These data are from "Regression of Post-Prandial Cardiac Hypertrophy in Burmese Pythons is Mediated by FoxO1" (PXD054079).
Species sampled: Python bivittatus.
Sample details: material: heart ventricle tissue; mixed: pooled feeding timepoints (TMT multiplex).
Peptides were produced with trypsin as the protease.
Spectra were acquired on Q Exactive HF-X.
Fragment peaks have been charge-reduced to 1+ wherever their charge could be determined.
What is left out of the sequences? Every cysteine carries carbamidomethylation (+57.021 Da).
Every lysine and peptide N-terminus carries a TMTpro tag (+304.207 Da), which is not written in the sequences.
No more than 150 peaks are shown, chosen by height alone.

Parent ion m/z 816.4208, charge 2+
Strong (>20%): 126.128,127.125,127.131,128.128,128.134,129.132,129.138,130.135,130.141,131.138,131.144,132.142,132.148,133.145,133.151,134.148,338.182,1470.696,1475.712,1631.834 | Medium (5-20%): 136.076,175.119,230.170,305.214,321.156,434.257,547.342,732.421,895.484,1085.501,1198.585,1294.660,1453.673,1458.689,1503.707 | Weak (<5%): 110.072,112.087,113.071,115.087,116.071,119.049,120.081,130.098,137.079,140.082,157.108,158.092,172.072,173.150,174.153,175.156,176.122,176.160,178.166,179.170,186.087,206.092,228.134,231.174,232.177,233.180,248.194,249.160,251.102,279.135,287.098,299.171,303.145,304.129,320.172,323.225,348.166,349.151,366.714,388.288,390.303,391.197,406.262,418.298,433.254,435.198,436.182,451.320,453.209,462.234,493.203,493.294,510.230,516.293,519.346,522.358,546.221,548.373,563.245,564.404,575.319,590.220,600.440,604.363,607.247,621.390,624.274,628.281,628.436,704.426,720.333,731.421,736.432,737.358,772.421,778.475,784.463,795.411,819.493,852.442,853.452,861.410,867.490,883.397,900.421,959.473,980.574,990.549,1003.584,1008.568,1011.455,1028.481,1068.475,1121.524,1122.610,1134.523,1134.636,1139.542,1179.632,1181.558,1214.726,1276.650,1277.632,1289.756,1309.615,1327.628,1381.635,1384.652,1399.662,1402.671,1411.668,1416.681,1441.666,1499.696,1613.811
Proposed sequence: ELGQYINGDYR
Certainty: very high
Modified residues: only the fixed ones | Elemental formula: C66[13C]7H111N17[15N]2O23 | Matched intensity: 78% | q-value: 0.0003 | Organism: Python bivittatus | Measured neutral mass: 1630.827 Da | Order taken from the database: none
Matched peaks: {"175.119": "y1", "338.182": "y2", "453.209": "y3", "510.230": "y4", "624.274": "y5", "737.358": "y6", "900.421": "y7", "1028.481": "y8", "1085.501": "y9", "1198.585": "y10", "434.257": "b1", "547.342": "b2", "604.363": "b3", "732.421": "b4", "895.484": "b5", "1008.568": "b6", "1122.610": "b7", "1179.632": "b8", "1294.660": "b9", "157.108": "y1-H2O", "158.092": "y1-NH3", "320.172": "y2-H2O", "321.156": "y2-NH3", "435.198": "y3-H2O", "436.182": "y3-NH3", "493.203": "y4-NH3", "607.247": "y5-NH3", "304.129": "y5-NH3^2+", "720.333": "y6-NH3", "883.397": "y7-NH3", "1011.455": "y8-NH3", "1068.475": "y9-NH3", "1181.558": "y10-NH3", "990.549": "b6-H2O", "1276.650": "b9-H2O", "1277.632": "b9-NH3", "406.262": "a1", "519.346": "a2", "704.426": "a4", "867.490": "a5", "980.574": "a6", "1631.834": "prec", "172.072": "int NG", "186.087": "int GQ", "228.134": "int IN", "287.098": "int NGD", "299.171": "int LGQ", "349.151": "int GQY", "391.197": "int YIN", "462.234": "int LGQY", "112.087": "Imm-R-NH3", "136.076": "Imm-Y", "305.214": "cleaved tag", "126.128": "tag reporter", "127.125": "tag reporter", "127.131": "tag reporter", "128.128": "tag reporter", "128.134": "tag reporter", "129.132": "tag reporter", "129.138": "tag reporter", "130.135": "tag reporter", "130.141": "tag reporter", "131.138": "tag reporter", "131.144": "tag reporter", "132.142": "tag reporter", "132.148": "tag reporter", "133.145": "tag reporter", "133.151": "tag reporter", "134.148": "tag reporter", "137.079": "Imm-Y M+1", "176.122": "y1 M+1"}